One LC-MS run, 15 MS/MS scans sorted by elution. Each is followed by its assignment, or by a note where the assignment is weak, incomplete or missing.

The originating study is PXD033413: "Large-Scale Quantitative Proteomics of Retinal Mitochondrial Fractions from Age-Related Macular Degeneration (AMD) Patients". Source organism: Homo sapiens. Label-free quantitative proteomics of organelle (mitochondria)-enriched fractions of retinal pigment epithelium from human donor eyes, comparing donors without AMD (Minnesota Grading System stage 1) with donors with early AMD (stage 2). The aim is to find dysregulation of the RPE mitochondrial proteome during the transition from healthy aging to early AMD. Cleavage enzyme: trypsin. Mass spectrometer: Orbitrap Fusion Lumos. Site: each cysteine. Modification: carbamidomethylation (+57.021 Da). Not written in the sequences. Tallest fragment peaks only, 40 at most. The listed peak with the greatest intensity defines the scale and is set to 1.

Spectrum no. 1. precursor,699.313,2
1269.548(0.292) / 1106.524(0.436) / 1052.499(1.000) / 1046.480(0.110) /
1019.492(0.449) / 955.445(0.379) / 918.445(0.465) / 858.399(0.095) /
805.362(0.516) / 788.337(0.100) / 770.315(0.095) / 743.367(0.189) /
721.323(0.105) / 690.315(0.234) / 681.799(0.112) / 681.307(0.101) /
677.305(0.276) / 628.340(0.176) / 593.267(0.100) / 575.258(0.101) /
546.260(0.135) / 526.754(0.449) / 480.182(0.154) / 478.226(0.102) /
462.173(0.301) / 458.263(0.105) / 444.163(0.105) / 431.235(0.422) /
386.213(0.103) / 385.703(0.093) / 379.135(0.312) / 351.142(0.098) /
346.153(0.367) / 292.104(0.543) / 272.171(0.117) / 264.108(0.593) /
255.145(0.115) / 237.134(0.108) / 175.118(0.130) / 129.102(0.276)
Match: D[Dehydrated]GHSTLQMDGAQR (85%)
Species: Homo sapiens; Precursor neutral mass: 1396.611 Da; Stretches of unproven order: D1-H3, G10-Q12
Marked peaks:
175.118  y1
431.235  y4
546.260  y5
677.305  y6
805.362  y7
918.445  y8
1019.492  y9
1106.524  y10
292.104  b3
379.135  b4
480.182  b5
593.267  b6
721.323  b7
788.337  y7-NH3
462.173  b5-H2O
575.258  b6-H2O
264.108  a3
351.142  a4
690.315  precursor-H2O^2

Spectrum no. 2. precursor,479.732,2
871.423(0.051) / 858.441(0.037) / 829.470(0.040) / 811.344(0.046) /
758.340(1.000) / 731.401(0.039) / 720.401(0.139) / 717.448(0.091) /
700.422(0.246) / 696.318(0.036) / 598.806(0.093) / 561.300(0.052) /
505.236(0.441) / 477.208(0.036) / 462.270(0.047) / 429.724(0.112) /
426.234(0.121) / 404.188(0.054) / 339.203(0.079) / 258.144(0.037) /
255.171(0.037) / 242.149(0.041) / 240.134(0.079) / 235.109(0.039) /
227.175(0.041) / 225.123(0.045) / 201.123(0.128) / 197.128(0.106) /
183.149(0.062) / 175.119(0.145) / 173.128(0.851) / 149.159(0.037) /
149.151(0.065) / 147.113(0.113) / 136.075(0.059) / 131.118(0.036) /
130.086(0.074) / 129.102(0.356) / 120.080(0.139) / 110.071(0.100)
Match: SLD[Dehydrated]GVTNDR (85%)
Species: Homo sapiens; Precursor neutral mass: 957.449 Da; Stretches of unproven order: D3-V5, N7-D8
Marked peaks:
175.119  y1
404.188  y3
505.236  y4
758.340  y7
871.423  y8
201.123  b2
173.128  a2
240.134  internal GVT-H2O
258.144  internal GVT

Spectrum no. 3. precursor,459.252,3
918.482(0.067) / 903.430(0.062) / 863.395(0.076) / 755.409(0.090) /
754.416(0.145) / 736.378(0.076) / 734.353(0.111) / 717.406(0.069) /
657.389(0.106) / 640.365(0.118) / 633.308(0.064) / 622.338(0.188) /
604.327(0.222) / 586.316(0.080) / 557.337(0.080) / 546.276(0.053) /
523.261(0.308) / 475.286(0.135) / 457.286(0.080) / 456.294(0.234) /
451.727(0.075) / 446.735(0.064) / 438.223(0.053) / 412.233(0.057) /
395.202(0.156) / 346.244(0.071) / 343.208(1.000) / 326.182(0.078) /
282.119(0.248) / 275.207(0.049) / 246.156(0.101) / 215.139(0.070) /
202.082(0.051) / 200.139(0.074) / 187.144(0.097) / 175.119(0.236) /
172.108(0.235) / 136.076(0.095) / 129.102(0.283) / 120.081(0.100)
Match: SGHLQVNT[Dehydrated]TLPAR (85%)
Species: Homo sapiens; Precursor neutral mass: 1374.734 Da; Stretches of unproven order: S1-H3
Marked peaks:
175.119  y1
246.156  y2
343.208  y3
172.108  y3^2
456.294  y4
557.337  y5
754.416  y7
282.119  b3
395.202  b4
523.261  b5
736.378  b7
326.182  y3-NH3
903.430  b9-NH3
451.727  b9-H2O^2
187.144  internal TL-CO
215.139  internal TL

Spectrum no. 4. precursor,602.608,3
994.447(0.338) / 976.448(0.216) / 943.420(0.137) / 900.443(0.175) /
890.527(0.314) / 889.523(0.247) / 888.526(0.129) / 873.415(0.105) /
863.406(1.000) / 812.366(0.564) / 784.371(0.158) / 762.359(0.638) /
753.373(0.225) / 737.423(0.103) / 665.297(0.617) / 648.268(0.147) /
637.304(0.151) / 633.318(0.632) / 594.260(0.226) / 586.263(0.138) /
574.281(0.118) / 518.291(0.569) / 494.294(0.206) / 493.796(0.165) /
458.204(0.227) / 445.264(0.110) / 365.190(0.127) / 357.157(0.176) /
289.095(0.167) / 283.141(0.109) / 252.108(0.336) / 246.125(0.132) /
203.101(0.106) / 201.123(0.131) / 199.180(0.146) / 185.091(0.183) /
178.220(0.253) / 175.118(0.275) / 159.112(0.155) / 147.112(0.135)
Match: GGHINDAFMTEDERLT (99%)
Species: Homo sapiens; Precursor neutral mass: 1804.802 Da; Stretches of unproven order: G1-H3, N5-D6, E13-T16
Marked peaks:
518.291  y4
633.318  y5
762.359  y6
863.406  y7
994.447  y8
252.108  b3
365.190  b4
594.260  b6
665.297  b7
812.366  b8
648.268  b7-NH3
637.304  a7
784.371  a8

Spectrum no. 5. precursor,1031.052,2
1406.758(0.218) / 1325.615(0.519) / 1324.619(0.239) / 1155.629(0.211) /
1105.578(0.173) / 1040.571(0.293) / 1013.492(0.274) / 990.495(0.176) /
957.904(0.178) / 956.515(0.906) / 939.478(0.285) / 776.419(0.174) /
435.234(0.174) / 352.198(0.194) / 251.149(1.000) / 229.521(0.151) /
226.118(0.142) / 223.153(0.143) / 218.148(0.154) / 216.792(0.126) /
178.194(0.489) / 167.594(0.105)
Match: LHTTLLD[Dehydrated]ITDPQSVQQAAK (25%) or LHTT[Dehydrated]LLDITDPQSVQQAAK (10%)
Precursor neutral mass: 2060.089 Da
Marked peaks (first sequence):
218.148  y2
956.515  y9
251.149  b2
352.198  b3
776.419  b7
1105.578  b10
939.478  y9-NH3
435.234  b4-H2O
223.153  a2
226.118  internal PQ

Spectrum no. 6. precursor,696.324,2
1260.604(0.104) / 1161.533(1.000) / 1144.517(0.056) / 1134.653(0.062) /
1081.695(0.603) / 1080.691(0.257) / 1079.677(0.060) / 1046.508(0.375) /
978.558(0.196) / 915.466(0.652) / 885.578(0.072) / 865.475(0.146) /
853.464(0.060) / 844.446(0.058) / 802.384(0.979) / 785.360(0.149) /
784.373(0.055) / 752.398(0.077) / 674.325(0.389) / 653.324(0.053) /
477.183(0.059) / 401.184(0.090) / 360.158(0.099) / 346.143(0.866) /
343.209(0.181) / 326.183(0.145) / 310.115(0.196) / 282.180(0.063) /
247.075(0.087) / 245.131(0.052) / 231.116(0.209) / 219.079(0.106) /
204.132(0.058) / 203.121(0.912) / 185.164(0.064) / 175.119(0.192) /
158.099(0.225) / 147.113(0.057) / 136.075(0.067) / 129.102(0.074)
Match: MVDMLQD[Dehydrated]SFPAR (70%) or MVDMLQDS[Dehydrated]FPAR (20%)
Species: Homo sapiens; Precursor neutral mass: 1390.633 Da
Marked peaks (first sequence):
175.119  y1
343.209  y3
674.325  y6
802.384  y7
915.466  y8
1046.508  y9
1161.533  y10
1260.604  y11
231.116  b2
346.143  b3
477.183  b4
326.183  y3-NH3
784.373  y7-H2O
785.360  y7-NH3
1144.517  y10-NH3
203.121  a2
219.079  internal DM-CO
245.131  internal ML
247.075  internal DM
360.158  internal DML

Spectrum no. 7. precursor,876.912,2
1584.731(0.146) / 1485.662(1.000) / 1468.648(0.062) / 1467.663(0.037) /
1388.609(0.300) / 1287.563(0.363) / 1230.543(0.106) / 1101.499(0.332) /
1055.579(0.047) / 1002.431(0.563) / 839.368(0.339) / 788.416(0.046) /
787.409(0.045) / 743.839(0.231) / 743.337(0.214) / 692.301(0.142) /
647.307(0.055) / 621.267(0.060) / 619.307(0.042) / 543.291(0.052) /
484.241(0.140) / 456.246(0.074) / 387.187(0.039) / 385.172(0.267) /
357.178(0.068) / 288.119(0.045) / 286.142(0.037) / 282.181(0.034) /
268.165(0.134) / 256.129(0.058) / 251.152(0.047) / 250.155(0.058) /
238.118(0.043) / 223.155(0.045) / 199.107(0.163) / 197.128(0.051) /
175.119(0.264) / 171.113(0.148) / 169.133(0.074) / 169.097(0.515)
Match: APVPTGEVYFAD[Dehydrated]SFDR (40%) or APVPTGEVYFADSFD[Dehydrated]R (40%) or APVPTGEVYFADS[Dehydrated]FDR (10%)
Species: Homo sapiens; Precursor neutral mass: 1751.809 Da
Marked peaks (first sequence):
175.119  y1
621.267  y5
692.301  y6
839.368  y7
1002.431  y8
1101.499  y9
1230.543  y10
1287.563  y11
1388.609  y12
1485.662  y13
743.337  y13^2
1584.731  y14
169.097  b2
268.165  b3
1467.663  y13-H2O
1468.648  y13-NH3
250.155  b3-H2O
169.133  internal PV-CO
171.113  internal PT-CO
197.128  internal PV
199.107  internal PT
238.118  internal PTG-H2O
256.129  internal PTG
286.142  internal GEV
288.119  internal TGE
385.172  internal PTGE
387.187  internal TGEV
484.241  internal PTGEV
647.307  internal PTGEVY
743.839  y13^2 iso1

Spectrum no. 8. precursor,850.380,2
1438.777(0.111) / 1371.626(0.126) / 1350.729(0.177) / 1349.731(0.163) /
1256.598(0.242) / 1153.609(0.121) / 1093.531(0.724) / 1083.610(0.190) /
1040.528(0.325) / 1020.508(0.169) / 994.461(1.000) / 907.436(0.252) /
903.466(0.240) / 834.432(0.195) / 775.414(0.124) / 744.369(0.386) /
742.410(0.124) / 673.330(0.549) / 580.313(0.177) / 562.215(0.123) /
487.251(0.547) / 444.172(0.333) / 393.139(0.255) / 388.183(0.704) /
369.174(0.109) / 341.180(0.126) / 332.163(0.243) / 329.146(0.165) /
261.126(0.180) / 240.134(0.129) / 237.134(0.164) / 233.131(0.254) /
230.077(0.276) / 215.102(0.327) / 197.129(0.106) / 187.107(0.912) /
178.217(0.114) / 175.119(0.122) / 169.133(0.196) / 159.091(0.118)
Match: DVNDYVSYAWVGD[Dehydrated]SK (70%) or DVNDYVSYAWVGDS[Dehydrated]K (20%)
Species: Homo sapiens; Precursor neutral mass: 1698.745 Da
Marked peaks (first sequence):
388.183  y4
487.251  y5
673.330  y6
744.369  y7
907.436  y8
994.461  y9
1093.531  y10
1256.598  y11
1371.626  y12
215.102  b2
329.146  b3
444.172  b4
187.107  a2
230.077  internal ND
393.139  internal NDY
159.091  W immonium

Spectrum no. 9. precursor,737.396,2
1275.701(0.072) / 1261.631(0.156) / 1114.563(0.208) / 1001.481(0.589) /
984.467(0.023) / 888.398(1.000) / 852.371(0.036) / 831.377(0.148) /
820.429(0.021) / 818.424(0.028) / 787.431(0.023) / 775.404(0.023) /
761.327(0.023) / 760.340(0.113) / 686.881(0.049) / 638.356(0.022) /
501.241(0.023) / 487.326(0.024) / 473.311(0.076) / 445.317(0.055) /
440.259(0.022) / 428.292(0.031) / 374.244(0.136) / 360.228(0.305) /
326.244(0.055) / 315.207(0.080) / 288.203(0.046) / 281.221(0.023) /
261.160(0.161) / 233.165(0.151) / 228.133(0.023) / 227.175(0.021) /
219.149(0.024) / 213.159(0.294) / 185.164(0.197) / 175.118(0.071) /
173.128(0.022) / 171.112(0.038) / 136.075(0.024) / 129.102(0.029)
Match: VLFLLGAD[Dehydrated]GGCITR (60%) or VLFLLGADGGCIT[Dehydrated]R (25%)
Species: Homo sapiens; Precursor neutral mass: 1472.777 Da
Marked peaks (first sequence):
175.118  y1
760.340  y7
831.377  y8
888.398  y9
1001.481  y10
501.241  y10^2
1114.563  y11
1261.631  y12
213.159  b2
360.228  b3
473.311  b4
185.164  a2
445.317  a4
171.112  internal LG
227.175  internal LL
233.165  internal LF-CO
261.160  internal LF
374.244  internal LFL
487.326  internal LFLL

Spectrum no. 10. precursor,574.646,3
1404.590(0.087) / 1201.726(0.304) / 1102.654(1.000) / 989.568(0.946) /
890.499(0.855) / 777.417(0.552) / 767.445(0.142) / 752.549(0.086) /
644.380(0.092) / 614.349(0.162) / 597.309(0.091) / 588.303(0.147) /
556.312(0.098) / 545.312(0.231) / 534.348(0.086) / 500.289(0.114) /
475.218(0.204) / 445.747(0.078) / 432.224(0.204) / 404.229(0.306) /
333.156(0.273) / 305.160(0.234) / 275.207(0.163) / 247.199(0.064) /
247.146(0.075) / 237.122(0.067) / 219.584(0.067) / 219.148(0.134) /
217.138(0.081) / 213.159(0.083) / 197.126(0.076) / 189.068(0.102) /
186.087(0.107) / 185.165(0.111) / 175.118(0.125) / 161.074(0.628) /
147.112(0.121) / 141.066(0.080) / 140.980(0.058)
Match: GMGGAFVLVLYD[Dehydrated]EIKK (40%) or GMGGAFVLVLYD[Dehydrated]ELKK (40%)
Precursor neutral mass: 1720.916 Da
Marked peaks (first sequence):
147.112  y1
275.207  y2
614.349  y5
777.417  y6
890.499  y7
445.747  y7^2
989.568  y8
1102.654  y9
1201.726  y10
767.445  y14^2
189.068  b2
161.074  a2
185.165  internal VL-CO
186.087  internal GGA
213.159  internal VL
219.148  internal FV-CO
247.146  internal FV
333.156  internal GGAF

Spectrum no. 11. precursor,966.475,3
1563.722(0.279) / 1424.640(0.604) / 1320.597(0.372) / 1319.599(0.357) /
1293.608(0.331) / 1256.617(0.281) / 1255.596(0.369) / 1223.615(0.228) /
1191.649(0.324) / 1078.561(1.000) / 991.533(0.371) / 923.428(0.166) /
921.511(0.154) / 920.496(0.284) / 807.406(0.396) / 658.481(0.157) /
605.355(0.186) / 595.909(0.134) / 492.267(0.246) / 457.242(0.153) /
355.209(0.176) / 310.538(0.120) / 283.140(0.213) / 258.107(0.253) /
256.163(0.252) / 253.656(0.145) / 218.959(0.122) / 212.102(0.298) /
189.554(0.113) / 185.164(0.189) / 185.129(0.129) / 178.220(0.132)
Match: ADALTNAVAHVDDMPNALSALSDLHAHK (90%)
Species: Homo sapiens; Precursor neutral mass: 2896.403 Da; Stretches of unproven order: A1-A3, L4-D13, P15-A17, S22-D23, A26-K28
Marked peaks:
355.209  y3
492.267  y4
605.355  y5
807.406  y7
920.496  y8
991.533  y9
1078.561  y10
1191.649  y11
258.107  b3
1293.608  b13
1424.640  b14
1255.596  y24-NH3^2
185.129  internal AL
212.102  internal PN
283.140  internal PNA

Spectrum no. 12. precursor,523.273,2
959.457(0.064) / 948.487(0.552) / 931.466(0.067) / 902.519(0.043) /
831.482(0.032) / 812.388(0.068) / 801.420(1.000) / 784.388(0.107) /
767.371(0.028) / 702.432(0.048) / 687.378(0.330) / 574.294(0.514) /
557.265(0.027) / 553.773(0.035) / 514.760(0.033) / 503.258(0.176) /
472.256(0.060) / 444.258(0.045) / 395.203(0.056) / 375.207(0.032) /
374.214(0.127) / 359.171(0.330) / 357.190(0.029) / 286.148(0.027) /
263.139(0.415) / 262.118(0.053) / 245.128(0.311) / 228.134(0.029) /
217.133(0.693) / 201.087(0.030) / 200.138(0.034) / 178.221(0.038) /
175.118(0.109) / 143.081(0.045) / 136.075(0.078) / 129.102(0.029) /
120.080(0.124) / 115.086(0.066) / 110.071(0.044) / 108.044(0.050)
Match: PFNLAEAQR (99%)
Species: Homo sapiens; Precursor neutral mass: 1044.531 Da; Stretches of unproven order: A7-Q8
Marked peaks:
175.118  y1
374.214  y3
503.258  y4
574.294  y5
687.378  y6
801.420  y7
948.487  y8
245.128  b2
359.171  b3
472.256  b4
286.148  y2-NH3
357.190  y3-NH3
557.265  y5-NH3
784.388  y7-NH3
931.466  y8-NH3
217.133  a2
444.258  a4
514.760  precursor-NH3^2
200.138  internal NL-CO
201.087  internal AE
228.134  internal NL
262.118  internal FN
120.080  F immonium

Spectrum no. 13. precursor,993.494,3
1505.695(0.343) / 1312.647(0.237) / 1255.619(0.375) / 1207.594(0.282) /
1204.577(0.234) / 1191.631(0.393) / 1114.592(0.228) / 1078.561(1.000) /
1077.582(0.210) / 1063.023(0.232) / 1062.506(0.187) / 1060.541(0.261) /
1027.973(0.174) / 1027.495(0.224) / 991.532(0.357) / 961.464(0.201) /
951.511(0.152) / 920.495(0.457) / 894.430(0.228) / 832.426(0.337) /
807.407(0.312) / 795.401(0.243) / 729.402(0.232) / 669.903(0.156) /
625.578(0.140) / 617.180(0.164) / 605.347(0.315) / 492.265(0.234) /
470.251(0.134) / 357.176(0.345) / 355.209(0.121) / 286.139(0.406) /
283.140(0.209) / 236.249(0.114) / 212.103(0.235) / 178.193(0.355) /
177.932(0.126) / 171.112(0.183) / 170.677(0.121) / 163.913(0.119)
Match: VADALTNAVAHVD[Dehydrated]DMPNALSALSDLHAHK (40%) or VADALTNAVAHVDD[Dehydrated]MPNALSALSDLHAHK (40%)
Species: Homo sapiens; Precursor neutral mass: 2977.460 Da
Marked peaks (first sequence):
355.209  y3
492.265  y4
605.347  y5
807.407  y7
920.495  y8
991.532  y9
1078.561  y10
1191.631  y11
1062.506  y20^2
1204.577  y23^2
171.112  b2
286.139  b3
357.176  b4
1505.695  b15
894.430  b18^2
1312.647  b26^2
1060.541  y10-H2O
212.103  internal PN
283.140  internal PNA

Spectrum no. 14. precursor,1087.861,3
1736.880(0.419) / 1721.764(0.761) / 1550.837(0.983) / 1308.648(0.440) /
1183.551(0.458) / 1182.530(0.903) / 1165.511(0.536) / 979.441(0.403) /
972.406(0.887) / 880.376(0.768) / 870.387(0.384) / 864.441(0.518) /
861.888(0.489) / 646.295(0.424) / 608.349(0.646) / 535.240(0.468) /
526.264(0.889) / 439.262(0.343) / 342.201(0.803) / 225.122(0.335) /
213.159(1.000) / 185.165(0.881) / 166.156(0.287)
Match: VLELDTLVDNLSIDPSSGDIWVGCHPN[Ammonia-loss]GQK (25%) or VLELDTLVDNLSIDPSSGDIWVGCHPNGQ[Ammonia-loss]K (10%)
Precursor neutral mass: 3260.561 Da
Marked peaks (first sequence):
526.264  y5
880.376  y8
979.441  y9
1165.511  y10
1721.764  y16
213.159  b2
342.201  b3
646.295  y6-NH3
185.165  a2

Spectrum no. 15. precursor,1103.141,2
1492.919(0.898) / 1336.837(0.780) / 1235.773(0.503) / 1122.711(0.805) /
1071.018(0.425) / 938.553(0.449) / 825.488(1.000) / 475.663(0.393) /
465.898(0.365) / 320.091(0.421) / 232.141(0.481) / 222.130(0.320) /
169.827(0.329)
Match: VNTMGPIGVTLALLPLLQQAR (90%)
Species: Homo sapiens; Precursor neutral mass: 2204.267 Da; Stretches of unproven order: V1-I7, G8-V9, A12-L14, P15-R21
Marked peaks:
825.488  y7
1122.711  y10
1235.773  y11
1336.837  y12
1492.919  y14